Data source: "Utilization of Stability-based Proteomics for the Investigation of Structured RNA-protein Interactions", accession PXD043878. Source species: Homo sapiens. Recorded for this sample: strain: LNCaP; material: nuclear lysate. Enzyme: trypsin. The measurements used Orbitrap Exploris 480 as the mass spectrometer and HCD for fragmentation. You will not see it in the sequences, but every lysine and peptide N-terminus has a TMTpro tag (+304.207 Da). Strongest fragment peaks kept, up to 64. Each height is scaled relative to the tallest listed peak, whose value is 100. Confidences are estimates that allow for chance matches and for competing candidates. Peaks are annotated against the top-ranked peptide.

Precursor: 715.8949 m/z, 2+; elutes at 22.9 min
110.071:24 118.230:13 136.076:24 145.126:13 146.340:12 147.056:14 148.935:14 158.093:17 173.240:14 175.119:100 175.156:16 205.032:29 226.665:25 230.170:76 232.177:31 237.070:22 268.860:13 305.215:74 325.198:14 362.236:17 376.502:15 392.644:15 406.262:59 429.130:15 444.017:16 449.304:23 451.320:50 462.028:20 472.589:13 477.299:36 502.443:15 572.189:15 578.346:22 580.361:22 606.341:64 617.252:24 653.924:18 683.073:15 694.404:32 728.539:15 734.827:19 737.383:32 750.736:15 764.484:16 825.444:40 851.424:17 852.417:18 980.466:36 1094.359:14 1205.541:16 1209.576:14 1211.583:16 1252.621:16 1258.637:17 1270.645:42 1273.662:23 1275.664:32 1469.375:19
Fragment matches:
m/z 451.320: y1
m/z 580.361: y2
m/z 694.404: y3
m/z 825.444: y4
m/z 406.262: b1
m/z 477.299: b2
m/z 606.341: b3
m/z 737.383: b4
m/z 851.424: b5
m/z 980.466: b6
m/z 449.304: a2
m/z 578.346: a3
m/z 305.215: cleaved tag
Top candidate: TAEMNEK
Confidence: 99%
Modified residues: only the fixed ones | Calculated mass: 1429.7732 Da | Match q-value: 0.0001 | From protein: SWI/SNF-related matrix-associated actin-dependent regulator of chromatin subfamily A member 5 (SMARCA5, O60264) | Residues: 685-691 | Protein's organism: Homo sapiens | Order not shown by the fragments: none